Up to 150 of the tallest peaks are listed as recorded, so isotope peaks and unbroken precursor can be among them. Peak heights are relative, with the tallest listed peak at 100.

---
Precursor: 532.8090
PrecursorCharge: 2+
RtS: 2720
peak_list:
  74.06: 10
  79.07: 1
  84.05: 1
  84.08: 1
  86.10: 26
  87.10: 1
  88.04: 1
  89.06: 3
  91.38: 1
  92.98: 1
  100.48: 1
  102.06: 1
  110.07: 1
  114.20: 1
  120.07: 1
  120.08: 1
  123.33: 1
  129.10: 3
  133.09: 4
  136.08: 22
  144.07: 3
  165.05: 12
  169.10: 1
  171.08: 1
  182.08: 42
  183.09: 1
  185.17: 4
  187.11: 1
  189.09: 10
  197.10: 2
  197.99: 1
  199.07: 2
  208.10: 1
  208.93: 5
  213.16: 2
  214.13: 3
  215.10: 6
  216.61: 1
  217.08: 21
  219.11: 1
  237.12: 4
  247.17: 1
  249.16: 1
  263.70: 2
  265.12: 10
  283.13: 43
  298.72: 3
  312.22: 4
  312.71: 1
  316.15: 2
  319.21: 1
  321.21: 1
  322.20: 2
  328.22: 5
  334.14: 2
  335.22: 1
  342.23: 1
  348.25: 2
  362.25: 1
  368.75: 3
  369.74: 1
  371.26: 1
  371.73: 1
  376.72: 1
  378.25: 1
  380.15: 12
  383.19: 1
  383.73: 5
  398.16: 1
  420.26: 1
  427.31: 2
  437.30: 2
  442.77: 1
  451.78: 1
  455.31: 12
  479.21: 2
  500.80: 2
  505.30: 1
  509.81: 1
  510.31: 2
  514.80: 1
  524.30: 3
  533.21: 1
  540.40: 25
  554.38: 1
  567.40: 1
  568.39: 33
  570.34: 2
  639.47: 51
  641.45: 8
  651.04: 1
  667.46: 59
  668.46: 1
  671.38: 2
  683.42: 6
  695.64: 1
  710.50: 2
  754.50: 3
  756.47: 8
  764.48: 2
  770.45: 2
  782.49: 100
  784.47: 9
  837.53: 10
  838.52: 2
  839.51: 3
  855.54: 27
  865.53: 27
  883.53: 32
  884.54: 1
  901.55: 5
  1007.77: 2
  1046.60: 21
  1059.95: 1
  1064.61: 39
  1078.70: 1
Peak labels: {"182.08": "y1", "283.13": "y2", "398.16": "y3", "214.13": "b2", "342.23": "b3", "455.31": "b4", "568.39": "b5", "667.46": "b6", "782.49": "b7", "883.53": "b8", "265.12": "y2-H2O", "380.15": "y3-H2O", "479.21": "y4-H2O", "197.10": "b2-NH3", "437.30": "b4-H2O", "764.48": "b7-H2O", "865.53": "b8-H2O", "427.31": "a4", "540.40": "a5", "639.47": "a6", "754.50": "a7", "855.54": "a8", "1064.61": "p", "185.17": "int(IV-CO)", "187.11": "int(VD-CO)", "189.09": "int(DT-CO)", "199.07": "int(DT-H2O)", "213.16": "int(IV)", "215.10": "int(VD)", "217.08": "int(DT)", "316.15": "int(VDT)", "74.06": "imm T", "84.08": "imm K-NH3", "86.10": "imm L/I", "88.04": "imm D", "136.08": "imm Y", "87.10": "imm L/I iso1", "183.09": "y1 iso1", "668.46": "b6 iso1", "884.54": "b8 iso1"}
Sequence: GRKIIVDTY 0.99
Calculated monoisotopic mass: 1063.6026 Da
Precursor mass error: +0.8 ppm
Explained intensity: 77%
Bonds covered: 7 of 8
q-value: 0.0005
Measured neutral mass: 1063.603 Da

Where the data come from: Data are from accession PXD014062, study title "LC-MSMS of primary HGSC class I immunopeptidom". The biological source of the sample is Homo sapiens. Sample details: material: ovarian tumor tissue; clinical group: high-grade serous ovarian carcinoma; extract: MHC class I immunoprecipitated peptides (W6/32). There was no protease digestion in this experiment. Measurements were performed with Q Exactive HF as the instrument.